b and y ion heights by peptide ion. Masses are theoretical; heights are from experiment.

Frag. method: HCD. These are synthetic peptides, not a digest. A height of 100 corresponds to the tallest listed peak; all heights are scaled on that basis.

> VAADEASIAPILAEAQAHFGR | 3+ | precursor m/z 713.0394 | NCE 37
171.11 73 b_2
175.12 15 y_1
232.14 11 y_2
242.15 16 b_3
357.18 13 b_4
379.21 22 y_3
393.70 4 y_7^2
493.74 5 y_9^2
516.27 22 y_4
550.29 22 y_10^2
557.26 3 b_6
587.30 24 y_5
606.83 7 y_11^2
655.35 43 y_12^2
690.87 12 y_13^2
715.36 25 y_6
786.40 42 y_7
915.44 51 y_8
986.48 85 y_9
1099.56 61 y_10
1212.65 16 y_11
1309.70 100 y_12
1380.74 28 y_13

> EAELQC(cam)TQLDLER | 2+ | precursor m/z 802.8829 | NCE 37
175.12 61 y_1
201.09 48 b_2
304.16 17 y_2
330.13 46 b_3
417.25 80 y_3
532.27 33 y_4
645.36 28 y_5
773.42 22 y_6
874.46 54 y_7
1034.49 100 y_8
1162.55 58 y_9
1275.64 26 y_10

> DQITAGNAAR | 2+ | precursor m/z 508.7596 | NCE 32
175.12 7 y_1
244.09 75 b_2
246.16 1 y_2
317.19 2 y_3
357.18 5 b_3
431.24 3 y_4
458.22 2 b_4
488.26 24 y_5
559.29 35 y_6
660.34 100 y_7
773.43 50 y_8

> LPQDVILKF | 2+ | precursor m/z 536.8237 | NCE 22
166.09 13 y_1
211.14 8 b_2
294.18 14 y_2
339.20 2 b_3
407.27 6 y_3
431.76 8 y_7^2
454.23 2 b_4
454.28 7 b_8^2
480.28 100 y_8^2
520.35 4 y_4
553.30 10 b_5
619.42 3 y_5
666.38 18 b_6
734.44 6 y_6
779.47 26 b_7
862.50 14 y_7
907.56 6 b_8
959.56 10 y_8

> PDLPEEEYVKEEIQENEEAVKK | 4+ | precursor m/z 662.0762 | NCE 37
147.11 20 y_1
213.09 100 b_2
223.16 2 y_4^2
275.21 32 y_2
326.17 37 b_3
374.28 8 y_3
409.22 2 y_7^2
423.22 7 b_4
445.31 17 y_4
552.27 12 b_5
574.36 13 y_5
665.31 5 b_11^2
681.31 9 b_6
703.40 12 y_6
723.36 2 y_12^2
729.84 10 b_12^2
774.04 5 y_19^3
786.38 3 b_13^2
787.41 4 y_13^2
810.35 14 b_7
817.44 15 y_7
946.48 16 y_8
973.41 7 b_8
1072.48 7 b_9
1074.54 6 y_9
1187.63 2 y_10
1445.71 2 y_12
1458.66 3 b_12

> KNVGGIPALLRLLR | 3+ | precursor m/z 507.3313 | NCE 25
175.12 3 y_1
243.15 3 b_2
342.21 5 b_3
399.24 1 b_4
476.33 2 y_8^2
532.87 1 y_9^2
561.38 5 y_10^2
569.34 2 b_6
589.89 36 y_11^2
639.42 36 y_12^2
673.44 3 b_13^2
696.45 100 y_13^2

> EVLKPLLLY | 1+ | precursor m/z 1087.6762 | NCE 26
229.12 12 b_2
342.20 16 b_3
408.25 3 y_3
470.30 9 b_4
567.35 5 b_5
618.39 100 y_5
680.43 19 b_6
746.48 24 y_6
793.52 53 b_7
859.57 13 y_7
906.60 85 b_8
958.63 2 y_8

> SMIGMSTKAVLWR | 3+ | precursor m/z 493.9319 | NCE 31
175.12 15 y_1
219.08 30 b_2
361.20 8 y_2
386.75 3 y_6^2
474.28 12 y_3
480.78 14 y_8^2
546.31 15 y_9^2
573.35 12 y_4
574.82 95 y_10^2
631.36 100 y_11^2
644.39 35 y_5
653.34 2 b_12^2
696.88 5 y_12^2
772.48 14 y_6
873.53 15 y_7
960.56 13 y_8
1091.60 2 y_9
1148.62 2 y_10

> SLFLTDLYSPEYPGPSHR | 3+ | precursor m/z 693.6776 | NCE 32
175.12 14 y_1
201.12 49 b_2
248.63 2 y_4^2
325.67 24 y_6^2
348.19 34 b_3
407.20 8 y_7^2
496.26 11 y_4
520.25 24 y_9^2
553.28 17 y_5
562.32 2 b_5
563.77 9 y_10^2
645.30 4 y_11^2
650.34 100 y_6
677.35 7 b_6
701.84 4 y_12^2
790.43 3 b_7
809.88 5 y_14^2
813.40 23 y_7
866.42 5 y_15^2
942.44 7 y_8
1039.50 56 y_9
1126.53 35 y_10
1289.59 15 y_11

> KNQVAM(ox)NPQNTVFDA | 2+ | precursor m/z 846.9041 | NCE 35
205.08 36 y_2
243.15 14 b_2
352.15 24 y_3
371.20 25 b_3
401.70 8 b_7^2
450.22 24 b_8^2
470.27 35 b_4
514.25 16 b_9^2
541.31 25 b_5
621.80 21 b_11^2
688.34 30 b_6
802.38 100 b_14^2
802.39 100 b_7
1027.50 31 b_9
1141.54 11 b_10

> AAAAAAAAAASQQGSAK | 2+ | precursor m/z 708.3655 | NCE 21
147.11 16 y_1
214.12 10 b_3
218.15 9 y_2
285.16 28 b_4
305.18 12 y_3
356.19 56 b_5
362.20 28 y_4
427.23 78 b_6
490.26 20 y_5
498.27 100 b_7
566.29 13 y_13^2
569.30 94 b_8
601.81 7 y_14^2
618.32 33 y_6
637.33 14 y_15^2
640.34 77 b_9
705.35 98 y_7
711.38 68 b_10
776.39 100 y_8
798.41 21 b_11
847.43 94 y_9
918.46 99 y_10
989.50 80 y_11
1060.54 44 y_12
1111.55 9 b_14
1131.58 21 y_13

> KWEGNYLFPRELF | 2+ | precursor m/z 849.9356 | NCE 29
166.09 4 y_1
315.18 20 b_2
444.22 23 b_3
501.25 4 b_4
564.31 5 y_4
615.29 4 b_5
646.33 5 b_10^2
661.37 100 y_5
710.85 14 b_11^2
767.40 29 b_12^2
778.35 8 b_6
785.89 11 y_12^2
808.44 61 y_6
891.44 17 b_7
921.52 44 y_7
1038.50 26 b_8
1084.58 24 y_8
1198.63 9 y_9
1255.65 40 y_10
1384.69 37 y_11
1570.77 11 y_12

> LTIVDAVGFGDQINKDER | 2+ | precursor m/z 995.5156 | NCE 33
175.12 20 y_1
215.14 22 b_2
304.16 59 y_2
328.22 5 b_3
419.19 11 y_3
542.32 8 b_5
547.28 4 y_4
639.81 8 y_11^2
661.33 13 y_5
689.34 6 y_12^2
724.86 11 y_13^2
774.41 7 y_6
831.91 7 y_15^2
902.47 30 y_7
1017.50 6 y_8
1074.52 35 y_9
1221.59 26 y_10
1278.61 100 y_11
1377.68 33 y_12
1448.71 24 y_13
1563.74 28 y_14
1662.81 10 y_15

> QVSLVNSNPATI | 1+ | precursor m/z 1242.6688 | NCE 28
228.13 19 b_2
233.15 9 y_2
304.19 2 y_3
315.17 14 b_3
401.24 100 y_4
428.25 40 b_4
515.28 18 y_5
527.32 47 b_5
602.31 4 y_6
641.36 24 b_6
716.36 16 y_7
728.39 18 b_7
815.43 11 y_8
842.44 44 b_8
928.51 3 y_9
939.49 5 b_9
1010.53 10 b_10
1015.54 5 y_10
1111.57 9 b_11